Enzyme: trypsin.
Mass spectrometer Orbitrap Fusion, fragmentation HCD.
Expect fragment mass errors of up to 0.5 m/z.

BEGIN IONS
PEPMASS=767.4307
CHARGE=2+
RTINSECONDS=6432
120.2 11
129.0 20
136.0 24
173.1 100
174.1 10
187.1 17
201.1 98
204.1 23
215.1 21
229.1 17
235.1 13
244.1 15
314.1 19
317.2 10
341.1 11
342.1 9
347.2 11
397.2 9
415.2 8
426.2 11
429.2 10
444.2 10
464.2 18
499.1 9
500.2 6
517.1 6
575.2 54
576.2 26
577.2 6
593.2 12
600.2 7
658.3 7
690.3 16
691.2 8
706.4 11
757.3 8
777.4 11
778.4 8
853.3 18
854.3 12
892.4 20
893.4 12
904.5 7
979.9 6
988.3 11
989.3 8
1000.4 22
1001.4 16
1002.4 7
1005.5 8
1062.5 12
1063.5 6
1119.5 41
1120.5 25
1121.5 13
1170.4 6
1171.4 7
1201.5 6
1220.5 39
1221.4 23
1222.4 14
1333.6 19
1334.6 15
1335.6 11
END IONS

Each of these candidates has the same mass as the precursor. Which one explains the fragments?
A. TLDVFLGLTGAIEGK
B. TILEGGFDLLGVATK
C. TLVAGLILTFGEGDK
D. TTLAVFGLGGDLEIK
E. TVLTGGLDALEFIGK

Select E (TVLTGGLDALEFIGK). The number of matched b and y ions is 6 for A, 1 for B, 5 for C, 1 for D and 16 for E.

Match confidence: 99%
Peak labels: 204.1 = y(2), 317.2 = y(3), 464.2 = y(4), 593.2 = y(5), 706.4 = y(6), 777.4 = y(7), 892.4 = y(8), 1005.5 = y(9), 1062.5 = y(10), 1119.5 = y(11), 1220.5 = y(12), 1333.6 = y(13), 201.1 = b(2), 314.1 = b(3), 415.2 = b(4), 757.3 = b(8), 129.0 = y(1)-H2O, 187.1 = y(2)-NH3, 575.2 = y(5)-H2O, 658.3 = y(13)-H2O^2, 397.2 = b(4)-H2O, 173.1 = a(2), 444.2 = a(5), 893.4 = y(8) iso1, 1063.5 = y(10) iso1, 1120.5 = y(11) iso1, 1221.4 = y(12) iso1, 1334.6 = y(13) iso1